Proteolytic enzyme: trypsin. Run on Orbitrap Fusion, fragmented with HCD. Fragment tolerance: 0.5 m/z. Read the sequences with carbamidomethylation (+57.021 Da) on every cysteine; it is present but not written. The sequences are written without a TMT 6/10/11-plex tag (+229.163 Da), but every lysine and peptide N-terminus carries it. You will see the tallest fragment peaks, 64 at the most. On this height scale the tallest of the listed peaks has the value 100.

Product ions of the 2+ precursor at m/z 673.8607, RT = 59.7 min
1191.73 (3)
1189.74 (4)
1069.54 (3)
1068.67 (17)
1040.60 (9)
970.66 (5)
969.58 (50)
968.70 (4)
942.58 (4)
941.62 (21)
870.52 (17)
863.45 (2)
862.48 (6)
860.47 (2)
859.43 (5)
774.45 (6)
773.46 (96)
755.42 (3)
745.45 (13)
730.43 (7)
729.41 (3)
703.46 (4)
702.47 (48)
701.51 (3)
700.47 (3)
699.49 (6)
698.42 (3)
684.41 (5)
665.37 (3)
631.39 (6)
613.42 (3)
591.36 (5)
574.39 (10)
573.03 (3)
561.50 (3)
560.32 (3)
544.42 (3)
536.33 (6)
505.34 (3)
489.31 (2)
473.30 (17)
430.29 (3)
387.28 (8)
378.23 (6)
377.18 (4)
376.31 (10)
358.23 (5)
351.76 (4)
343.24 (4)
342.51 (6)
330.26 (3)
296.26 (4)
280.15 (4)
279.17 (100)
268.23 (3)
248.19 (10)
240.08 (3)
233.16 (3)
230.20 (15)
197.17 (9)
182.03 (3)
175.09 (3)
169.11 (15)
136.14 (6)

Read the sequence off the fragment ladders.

The precursor is at m/z 673.8607, its charge is 2+, and its neutral mass is 1345.707 Da.

The y ladder begins at 19.018 (water plus a proton) and is read from the C-terminus:
y1 182.03: +163.01 = Y
y2 279.17: +97.14 = P
y3 378.23: +99.06 = V
y? 773.46: +395.23 = residues left unassigned
MH+ - last y ion: 573.25 = residues left unassigned

In the b series, reading runs from the N-terminus and begins at a proton (1.007):
b1 358.23: +357.22 = Q with the terminal +229.16
b2 473.30: +115.07 = D
b4 702.47: +229.17 = a gap, perhaps D + N, or Q + T
b6 870.52: +168.05 = a gap, perhaps A + P
b7 969.58: +99.06 = V
b8 1068.67: +99.09 = V
(MH+ - H2O) less the final b ion: 260.03 = a gap, perhaps E + M, or F + L/I, or L/I + M(+15.99), or P + Y

Joining the ladders at b 473.30 and y 773.46: 100.96 = T
Joining the ladders at b 702.47 and y 773.46: 128.21 = Q

Combined: QDTQ<gap 168.05>VVPY. These steps give only the mass of each gap.

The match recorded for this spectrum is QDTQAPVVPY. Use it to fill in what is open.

AP weighs 168.090, for the gap of 168.05.
The peptide's calculated mass is 1345.708 Da.

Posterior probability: 0.85
Other possibilities: QDQTAPVVPY - 0.15
Ions assigned for the first candidate:
182.03 y1 +Y
279.17 y2 +P
378.23 y3 +V
773.46 y7
358.23 b1 +Q
473.30 b2 +D
702.47 b4 +TQ
870.52 b6 +AP
969.58 b7 +V
1068.67 b8 +V
684.41 b4-H2O
330.26 a1
745.45 a5
941.62 a7
1040.60 a8
574.39 b3 or y5
136.14 imm Y
703.46 b4 13C
774.45 y7 13C
970.66 b7 13C
1069.54 b8 13C